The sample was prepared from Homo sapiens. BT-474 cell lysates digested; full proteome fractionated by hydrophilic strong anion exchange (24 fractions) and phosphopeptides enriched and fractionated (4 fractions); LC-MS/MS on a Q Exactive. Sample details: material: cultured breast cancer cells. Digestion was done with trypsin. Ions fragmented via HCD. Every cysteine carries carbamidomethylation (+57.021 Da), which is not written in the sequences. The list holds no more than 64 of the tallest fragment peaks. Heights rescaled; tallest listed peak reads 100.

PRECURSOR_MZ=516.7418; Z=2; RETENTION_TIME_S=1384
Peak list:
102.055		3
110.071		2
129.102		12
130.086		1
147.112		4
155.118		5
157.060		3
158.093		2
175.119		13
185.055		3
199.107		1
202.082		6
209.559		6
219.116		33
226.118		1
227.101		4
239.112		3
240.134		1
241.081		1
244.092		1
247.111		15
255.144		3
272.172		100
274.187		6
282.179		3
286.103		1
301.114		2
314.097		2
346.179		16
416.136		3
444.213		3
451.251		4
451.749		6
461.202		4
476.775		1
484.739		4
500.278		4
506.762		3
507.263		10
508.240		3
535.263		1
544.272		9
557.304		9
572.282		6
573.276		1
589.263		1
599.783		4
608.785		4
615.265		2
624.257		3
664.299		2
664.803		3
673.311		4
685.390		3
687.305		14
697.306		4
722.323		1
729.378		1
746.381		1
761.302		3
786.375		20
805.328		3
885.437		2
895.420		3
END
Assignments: y1-NH3+ 158.093; y1+ 175.119; a2+ 219.116; int(DQ) 244.092; b2+ 247.111; y2-NH3+ 255.144; y2+ 272.172; b3-CH4SO+ 282.179; int(DQG) 301.114; b3+ 346.179; y4+ 444.213; b4+ 461.202; y5+ 572.282; b5+ 589.263; y6+ 687.305; b7+ 761.302; y7+ 786.375; y8+ 885.437
Hits:
#1 M(ox)VVDQGDPR (very high)
Modified residues: oxidation on M1; Calculated mass: 1031.4706 Da; Mass error: -1.5 ppm; Bond coverage: 7 of 8; From protein: Serine/threonine-protein kinase PAK 6 (PAK6, Q9NQU5); Observed mass: 1031.469 Da; Residues the ladder does not order: G6-D7